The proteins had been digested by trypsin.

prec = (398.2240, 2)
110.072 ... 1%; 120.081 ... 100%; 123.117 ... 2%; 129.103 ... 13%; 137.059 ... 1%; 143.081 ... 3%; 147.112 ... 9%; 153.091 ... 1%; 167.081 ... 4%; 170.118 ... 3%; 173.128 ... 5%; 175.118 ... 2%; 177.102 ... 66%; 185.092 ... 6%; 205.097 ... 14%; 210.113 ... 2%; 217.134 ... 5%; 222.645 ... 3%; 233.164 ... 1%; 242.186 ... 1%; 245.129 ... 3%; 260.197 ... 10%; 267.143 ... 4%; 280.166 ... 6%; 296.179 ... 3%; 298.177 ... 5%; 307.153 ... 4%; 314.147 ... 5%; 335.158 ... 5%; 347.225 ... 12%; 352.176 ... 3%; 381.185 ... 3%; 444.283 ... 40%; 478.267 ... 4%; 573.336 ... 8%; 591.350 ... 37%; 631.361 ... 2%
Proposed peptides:
1) GFFPSLK: 0.98
Mods: none
Elemental formula: C40H58N8O9
Precursor mass error: +1.0 ppm
Intensity explained: 87%
Neutral mass: 794.433 Da
Ions assigned:
110.072 ... 1% unassigned; 120.081 ... 100% imm(F); 123.117 ... 2% unassigned; 129.103 ... 13% y1-H2O; 137.059 ... 1% unassigned; 143.081 ... 3% unassigned; 147.112 ... 9% y1; 153.091 ... 1% unassigned; 167.081 ... 4% internal-PS-H2O; 170.118 ... 3% unassigned; 173.128 ... 5% unassigned; 175.118 ... 2% unassigned; 177.102 ... 66% a2; 185.092 ... 6% internal-PS; 205.097 ... 14% b2; 210.113 ... 2% unassigned; 217.134 ... 5% internal-FP-CO; 222.645 ... 3% y4^2+; 233.164 ... 1% unassigned; 242.186 ... 1% y2-H2O; 245.129 ... 3% internal-FP; 260.197 ... 10% y2; 267.143 ... 4% unassigned; 280.166 ... 6% internal-PSL-H2O; 296.179 ... 3% y5^2+; 298.177 ... 5% internal-PSL; 307.153 ... 4% unassigned; 314.147 ... 5% unassigned; 335.158 ... 5% unassigned; 347.225 ... 12% y3; 352.176 ... 3% unassigned; 381.185 ... 3% unassigned; 444.283 ... 40% y4; 478.267 ... 4% unassigned; 573.336 ... 8% y5-H2O; 591.350 ... 37% y5; 631.361 ... 2% unassigned